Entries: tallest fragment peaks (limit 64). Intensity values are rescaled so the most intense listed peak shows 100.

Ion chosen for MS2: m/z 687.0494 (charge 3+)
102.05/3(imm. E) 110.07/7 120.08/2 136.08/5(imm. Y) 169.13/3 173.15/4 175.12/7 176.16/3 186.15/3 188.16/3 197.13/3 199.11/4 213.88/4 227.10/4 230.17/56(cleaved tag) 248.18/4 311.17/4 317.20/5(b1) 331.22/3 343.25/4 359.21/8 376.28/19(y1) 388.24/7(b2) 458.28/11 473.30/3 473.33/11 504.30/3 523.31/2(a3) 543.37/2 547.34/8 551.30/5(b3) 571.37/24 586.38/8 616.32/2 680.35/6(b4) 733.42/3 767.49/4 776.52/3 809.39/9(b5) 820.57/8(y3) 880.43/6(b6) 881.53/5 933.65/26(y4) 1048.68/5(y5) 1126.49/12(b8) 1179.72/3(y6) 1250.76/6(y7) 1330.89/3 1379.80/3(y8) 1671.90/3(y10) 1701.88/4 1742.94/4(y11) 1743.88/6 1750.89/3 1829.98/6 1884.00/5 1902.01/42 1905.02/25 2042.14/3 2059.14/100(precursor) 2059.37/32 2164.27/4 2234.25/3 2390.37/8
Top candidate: [TMT6plex]-SAYQ[Deamidated]EAMDISK[TMT6plex]K[TMT6plex] 0.99
Modified residues: a TMT 6/10/11-plex tag on the N-terminus, deamidation on Q4, a TMT 6/10/11-plex tag on K11 and a TMT 6/10/11-plex tag on K12 | Elemental formula: C82[13C]12H154N17[15N]3O28S | Precursor error: -0.6 ppm | Cleavages seen: 10 of 11 | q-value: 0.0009 | Measured neutral mass: 2058.126 Da

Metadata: The sample under study is from Homo sapiens. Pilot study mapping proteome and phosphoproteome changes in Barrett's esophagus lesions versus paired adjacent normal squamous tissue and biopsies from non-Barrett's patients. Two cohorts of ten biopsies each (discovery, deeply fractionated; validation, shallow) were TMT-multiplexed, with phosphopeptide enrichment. The sample: material: esophageal biopsy; multiplexed: Barrett's esophagus, paired adjacent normal and non-Barrett's control biopsies. Proteins were cut into peptides with trypsin. Analysis was carried out on Q Exactive HF-X. Charge deconvolution was applied to those fragments whose charge was readable.